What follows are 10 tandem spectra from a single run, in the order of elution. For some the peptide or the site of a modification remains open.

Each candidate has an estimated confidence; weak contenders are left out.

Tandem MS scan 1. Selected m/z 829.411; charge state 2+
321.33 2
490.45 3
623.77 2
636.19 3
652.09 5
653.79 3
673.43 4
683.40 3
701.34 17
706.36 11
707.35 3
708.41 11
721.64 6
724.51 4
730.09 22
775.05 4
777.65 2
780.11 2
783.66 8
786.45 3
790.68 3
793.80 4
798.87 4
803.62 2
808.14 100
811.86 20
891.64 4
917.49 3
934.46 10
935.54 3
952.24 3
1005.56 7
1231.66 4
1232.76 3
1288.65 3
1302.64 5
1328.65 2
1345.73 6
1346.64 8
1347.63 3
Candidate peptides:
* AQIGGPEAGK(carb)SEQSGAK (85%)
Fragment matches: 490.45: y5, 706.36: y7, 934.46: y9, 1005.56: y10, 1231.66: y12, 1288.65: y13, 1345.73: y14, 673.43: y14^2+, 730.09: y15^2+, 724.51: b8, 917.49: y9-17, 1328.65: y14-17, 1232.76: y12 13C

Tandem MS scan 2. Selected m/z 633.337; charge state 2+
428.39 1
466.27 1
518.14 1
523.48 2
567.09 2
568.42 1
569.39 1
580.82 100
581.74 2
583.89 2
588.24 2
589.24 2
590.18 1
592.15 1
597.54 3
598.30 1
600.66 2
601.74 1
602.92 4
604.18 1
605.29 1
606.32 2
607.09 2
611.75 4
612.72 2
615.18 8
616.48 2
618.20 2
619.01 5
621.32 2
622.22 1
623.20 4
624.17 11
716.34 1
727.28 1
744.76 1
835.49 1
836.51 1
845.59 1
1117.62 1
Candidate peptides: none found

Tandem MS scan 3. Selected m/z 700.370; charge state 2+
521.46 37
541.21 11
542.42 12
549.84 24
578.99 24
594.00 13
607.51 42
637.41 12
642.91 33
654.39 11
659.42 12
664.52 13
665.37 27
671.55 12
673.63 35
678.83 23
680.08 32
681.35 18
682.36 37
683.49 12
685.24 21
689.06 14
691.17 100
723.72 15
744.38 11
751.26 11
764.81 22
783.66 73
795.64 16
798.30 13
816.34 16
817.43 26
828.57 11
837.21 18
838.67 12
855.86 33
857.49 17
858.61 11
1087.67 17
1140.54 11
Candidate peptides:
* ADD(cam)GRPFPQVIK (50%)
* AD(cam)DGRPFPQVIK (15%)
* (cam)-ADDGRPFPQVIK (5%)
The doubt is over which residue is modified.
Fragment matches under the best match: 828.57: y7, 607.51: y10^2+, 816.34: b7, 1140.54: b10, 798.30: b7-18, 521.46: y9^2+ or b9^2+, 691.17: precursor-18^2+

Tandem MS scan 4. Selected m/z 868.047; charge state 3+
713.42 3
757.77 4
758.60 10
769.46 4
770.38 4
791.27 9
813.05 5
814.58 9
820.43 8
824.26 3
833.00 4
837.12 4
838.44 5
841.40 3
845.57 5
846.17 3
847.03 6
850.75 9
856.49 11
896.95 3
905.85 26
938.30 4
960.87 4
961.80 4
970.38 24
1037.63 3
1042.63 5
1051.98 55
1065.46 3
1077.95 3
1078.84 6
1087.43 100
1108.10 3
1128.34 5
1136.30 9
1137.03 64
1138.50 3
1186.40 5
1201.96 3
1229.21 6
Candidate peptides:
* GSSVVAYEGQSWH(cam)DYC(cam)FHC(cam)KK (30%)
* GSSVVAYEGQSWHD(cam)YC(cam)FHC(cam)KK (20%)
* GSSVVAYEGQSWHDYC(cam)FH(cam)C(cam)KK (10%)
* GSSVVAYEGQSWHDYC(cam)FHC(cam)K(cam)K (10%)
The doubt is over which residue is modified.
Fragment matches under the best match: 769.46: y10^2+, 813.05: y11^2+, 905.85: y13^2+, 970.38: y14^2+, 1087.43: y16^2+, 1136.30: y17^2+, 791.27: y18^3+, 820.43: y19^3+, 1065.46: b11

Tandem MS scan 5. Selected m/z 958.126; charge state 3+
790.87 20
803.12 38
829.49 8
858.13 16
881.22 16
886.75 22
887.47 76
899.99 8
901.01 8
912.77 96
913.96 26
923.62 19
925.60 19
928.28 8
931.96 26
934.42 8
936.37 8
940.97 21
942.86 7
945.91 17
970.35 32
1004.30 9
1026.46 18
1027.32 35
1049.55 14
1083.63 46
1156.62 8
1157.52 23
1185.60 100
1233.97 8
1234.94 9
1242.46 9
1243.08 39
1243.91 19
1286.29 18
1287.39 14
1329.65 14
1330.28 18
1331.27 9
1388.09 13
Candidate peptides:
* VDSSNGFLIDGYPREVKQ(deam)GEEFEQK (40%)
* VDSSNGFLIDGYPR(cit)EVKQGEEFEQK (25%)
* VDSSNGFLIDGYPREVKQGEEFEQ(deam)K (15%)
* VDSSN(deam)GFLIDGYPREVKQGEEFEQK (10%)
The doubt is over which residue is modified.
Fragment matches under the best match: 803.12: y13^2+, 912.77: y15^2+, 970.35: y16^2+, 1027.32: y17^2+, 1083.63: y18^2+, 1157.52: y19^2+, 1185.60: y20^2+, 790.87: y20^3+, 1243.08: y21^2+, 1286.29: y22^2+, 1329.65: y23^2+, 1004.30: b18^2+, 1234.94: b22^2+

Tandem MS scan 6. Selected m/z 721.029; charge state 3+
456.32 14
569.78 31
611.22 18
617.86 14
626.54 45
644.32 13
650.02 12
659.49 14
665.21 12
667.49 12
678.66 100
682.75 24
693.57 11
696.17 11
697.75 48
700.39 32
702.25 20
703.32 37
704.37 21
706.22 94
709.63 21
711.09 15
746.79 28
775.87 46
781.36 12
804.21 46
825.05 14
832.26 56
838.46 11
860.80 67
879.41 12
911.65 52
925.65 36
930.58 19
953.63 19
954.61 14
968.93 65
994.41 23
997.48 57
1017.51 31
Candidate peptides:
* APSWIDTGLSEMRLEK(cam)DR (20%)
* APSWIDTGLSEMRLE(cam)KDR (15%)
* APSWIDTGLSEMRLEKD(cam)R (15%)
* APSWIDTGLSE(cam)MRLEKDR (10%)
The doubt is over which residue is modified.
Fragment matches under the best match: 611.22: y9^2+, 667.49: y10^2+, 696.17: y11^2+, 746.79: y12^2+, 804.21: y13^2+, 860.80: y14^2+, 953.63: y15^2+, 997.48: y16^2+, 665.21: y16^3+, 697.75: y17^3+, 994.41: b17^2+

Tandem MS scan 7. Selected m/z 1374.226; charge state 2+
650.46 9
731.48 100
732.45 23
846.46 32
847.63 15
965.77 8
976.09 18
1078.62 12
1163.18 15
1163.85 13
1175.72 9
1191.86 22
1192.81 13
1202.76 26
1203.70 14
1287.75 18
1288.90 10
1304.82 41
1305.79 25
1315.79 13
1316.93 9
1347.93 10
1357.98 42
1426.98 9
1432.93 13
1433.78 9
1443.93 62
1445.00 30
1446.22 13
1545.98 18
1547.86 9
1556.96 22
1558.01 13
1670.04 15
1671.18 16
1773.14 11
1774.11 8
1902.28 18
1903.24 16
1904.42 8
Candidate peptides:
* GHLDNISNNLLIGAINIEN(deam)GKANSVR (80%)
* GHLDNISNNLLIGAINIENGKAN(deam)SVR (5%)
The doubt is over which residue is modified.
Fragment matches under the best match: 731.48: y7, 846.46: y8, 1202.76: y11, 1315.79: y12, 1443.93: y14, 1556.96: y15, 1670.04: y16, 1163.18: y22^2+, 650.46: b6, 965.77: b9, 1078.62: b10, 1191.86: b11, 1304.82: b12, 1432.93: b14, 1545.98: b15, 1773.14: b17, 1287.75: b12-17, 732.45: y7 13C, 847.63: y8 13C, 1192.81: b11 13C, 1203.70: y11 13C, 1288.90: b12-17 13C, 1305.79: b12 13C, 1316.93: y12 13C, 1433.78: b14 13C, 1445.00: y14 13C, 1558.01: y15 13C, 1671.18: y16 13C, 1774.11: b17 13C

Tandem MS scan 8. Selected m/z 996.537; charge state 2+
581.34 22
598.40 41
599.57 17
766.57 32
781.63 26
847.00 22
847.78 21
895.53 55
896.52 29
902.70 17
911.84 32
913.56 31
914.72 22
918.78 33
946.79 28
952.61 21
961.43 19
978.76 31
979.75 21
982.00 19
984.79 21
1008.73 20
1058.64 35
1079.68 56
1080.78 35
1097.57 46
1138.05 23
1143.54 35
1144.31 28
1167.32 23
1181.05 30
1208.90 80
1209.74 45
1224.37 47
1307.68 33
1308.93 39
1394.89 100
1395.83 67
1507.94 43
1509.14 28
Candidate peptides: no peptide assigned

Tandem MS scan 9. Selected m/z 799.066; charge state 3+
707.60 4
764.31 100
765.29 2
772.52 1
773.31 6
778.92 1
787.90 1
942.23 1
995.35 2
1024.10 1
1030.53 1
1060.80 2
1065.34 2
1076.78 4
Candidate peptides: unknown

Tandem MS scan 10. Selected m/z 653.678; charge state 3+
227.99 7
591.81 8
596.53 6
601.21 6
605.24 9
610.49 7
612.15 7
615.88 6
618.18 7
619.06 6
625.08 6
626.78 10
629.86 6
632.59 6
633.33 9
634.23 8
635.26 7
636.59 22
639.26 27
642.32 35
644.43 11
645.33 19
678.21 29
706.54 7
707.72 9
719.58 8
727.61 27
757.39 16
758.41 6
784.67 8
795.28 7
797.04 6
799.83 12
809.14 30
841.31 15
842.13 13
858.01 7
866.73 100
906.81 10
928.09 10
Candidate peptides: unassigned

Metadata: In terms of species, the sample is from Mus musculus. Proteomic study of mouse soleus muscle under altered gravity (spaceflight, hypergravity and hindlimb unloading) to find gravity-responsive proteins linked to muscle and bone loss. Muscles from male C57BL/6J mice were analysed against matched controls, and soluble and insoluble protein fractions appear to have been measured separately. Conditions of this sample: strain: C57BL/6J; material: soleus muscle; treatment: hypergravity. Enzyme used for proteolysis: trypsin. Note that the instrument was LTQ Orbitrap Elite. MS2 resolution: low (0.5 m/z tolerance).